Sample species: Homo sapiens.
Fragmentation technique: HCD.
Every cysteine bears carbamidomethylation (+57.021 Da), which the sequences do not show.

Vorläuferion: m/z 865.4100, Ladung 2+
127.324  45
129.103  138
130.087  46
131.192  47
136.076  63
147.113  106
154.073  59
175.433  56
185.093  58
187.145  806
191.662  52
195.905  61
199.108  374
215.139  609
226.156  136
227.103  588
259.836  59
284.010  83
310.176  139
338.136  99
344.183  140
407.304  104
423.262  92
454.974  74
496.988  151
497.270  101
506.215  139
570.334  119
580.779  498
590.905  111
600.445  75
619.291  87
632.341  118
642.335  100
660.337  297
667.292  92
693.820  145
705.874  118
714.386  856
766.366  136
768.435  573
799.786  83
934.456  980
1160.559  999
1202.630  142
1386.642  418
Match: TIEPEPEPAFIDEDK (good, 90%)
Mods: none; Mass error: -2.3 ppm; Matched intensity: 60%; Cleavages seen: 8 of 14; Protein match: Signal transducing adapter molecule 1 (STAM, Q92783); Precursor neutral mass: 1728.805 Da; Residues the ladder does not order: T1-I2, P4-E5, P6-E7, P8-A9, D12-D14
Peaks accounted for: 1160.559 y(10), 934.456 y(8), 187.145 a(2), 215.139 b(2), 227.103 internal EP, 580.779 y(10)++, 1386.642 y(12), 199.108 internal EP-CO, 693.820 y(12)++, 344.183 b(3), 506.215 y(4), 129.103 y(1)-H2O, 766.366 y(6), 147.113 y(1), 619.291 y(5), 130.087 y(1)-NH3